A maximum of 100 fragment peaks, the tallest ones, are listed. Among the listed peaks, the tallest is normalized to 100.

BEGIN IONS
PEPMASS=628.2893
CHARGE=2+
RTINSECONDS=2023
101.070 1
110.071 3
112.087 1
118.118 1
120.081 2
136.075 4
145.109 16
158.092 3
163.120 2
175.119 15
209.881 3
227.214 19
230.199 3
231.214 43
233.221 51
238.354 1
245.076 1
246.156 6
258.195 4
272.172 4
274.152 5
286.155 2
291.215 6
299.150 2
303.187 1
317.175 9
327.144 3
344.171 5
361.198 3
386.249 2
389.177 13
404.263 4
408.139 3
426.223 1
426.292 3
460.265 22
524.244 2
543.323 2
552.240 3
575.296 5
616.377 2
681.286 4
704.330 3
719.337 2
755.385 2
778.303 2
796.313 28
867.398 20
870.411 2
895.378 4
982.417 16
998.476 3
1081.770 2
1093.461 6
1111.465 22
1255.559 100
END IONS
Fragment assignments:
  796.313 b5
  460.265 y3
  867.398 y6
  982.417 y7
  145.109 tag ion
  175.119 y1
  389.177 b2
  246.156 a1
  575.296 y4
  344.171 y2-17
  274.152 b1
  895.378 b6
  681.286 b4
  136.075 immonium Y
  158.092 y1-17
  408.139 internal-DYE
  704.330 y5
  361.198 y2
  552.240 b3
  524.244 a3
  778.303 b5-18
  112.087 immonium R-17
Proposed peptide: (+144.10)-EDYEDVWR
P(correct): 99%
Calculated monoisotopic mass: 1254.5639 Da | Mass error: +0.1 ppm | Matched intensity: 37% | Bonds covered: 7 of 7 | Stretches of unproven order: none

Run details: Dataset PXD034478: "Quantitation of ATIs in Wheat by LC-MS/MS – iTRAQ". The study's record names Triticum aestivum and Triticum turgidum subsp. durum. Conditions of this sample: material: wholemeal flour (grain); extract: total extractable protein (50% 1-propanol, Tris-HCl, DTT), tryptic peptides; itraq mix: control cultivar (114, 116) and ATI-silenced line (115, 117). Proteolysis was carried out with trypsin. Acquisition was done on Q Exactive HF.